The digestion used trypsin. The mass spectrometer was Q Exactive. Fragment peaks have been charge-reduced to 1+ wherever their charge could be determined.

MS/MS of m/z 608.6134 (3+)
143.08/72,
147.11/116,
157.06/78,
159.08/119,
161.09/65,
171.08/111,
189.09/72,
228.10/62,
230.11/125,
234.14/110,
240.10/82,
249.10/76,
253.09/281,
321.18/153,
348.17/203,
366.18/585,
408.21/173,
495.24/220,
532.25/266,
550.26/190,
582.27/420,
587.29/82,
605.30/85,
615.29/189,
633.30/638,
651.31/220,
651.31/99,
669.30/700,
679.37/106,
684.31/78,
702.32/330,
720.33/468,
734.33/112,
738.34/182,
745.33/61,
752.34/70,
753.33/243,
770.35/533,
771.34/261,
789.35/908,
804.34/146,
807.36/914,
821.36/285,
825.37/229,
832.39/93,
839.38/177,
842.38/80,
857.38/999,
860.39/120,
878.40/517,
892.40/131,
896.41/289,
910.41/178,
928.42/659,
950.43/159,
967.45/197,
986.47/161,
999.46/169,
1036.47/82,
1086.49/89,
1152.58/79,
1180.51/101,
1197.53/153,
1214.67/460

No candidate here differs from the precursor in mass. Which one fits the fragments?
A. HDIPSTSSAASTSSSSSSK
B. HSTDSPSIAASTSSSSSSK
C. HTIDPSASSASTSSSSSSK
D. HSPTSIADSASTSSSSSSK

HDIPSTSSAASTSSSSSSK, candidate A.

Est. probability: 0.99
Peaks accounted for: y1 at 147.11, y2 at 234.14, y3 at 321.18, y3^2+ at 161.09, y4 at 408.21, y5 at 495.24, y6 at 582.27, y7 at 669.30, y8 at 770.35, y9 at 857.38, y10 at 928.42, y11 at 999.46, y12 at 1086.49, b2 at 253.09, b3 at 366.18, b5 at 550.26, b6 at 651.31, b7 at 738.34, b8 at 825.37, b9 at 896.41, b10 at 967.45, y8-NH3 at 753.33, y10-H2O at 910.41, b3-H2O at 348.17, b5-H2O at 532.25, b6-H2O at 633.30, b7-H2O at 720.33, b8-H2O at 807.36, b9-H2O at 878.40, b11-H2O at 1036.47, int AA at 143.08, int SA at 159.08, int ST-H2O at 171.08, int ST at 189.09, int SAA at 230.11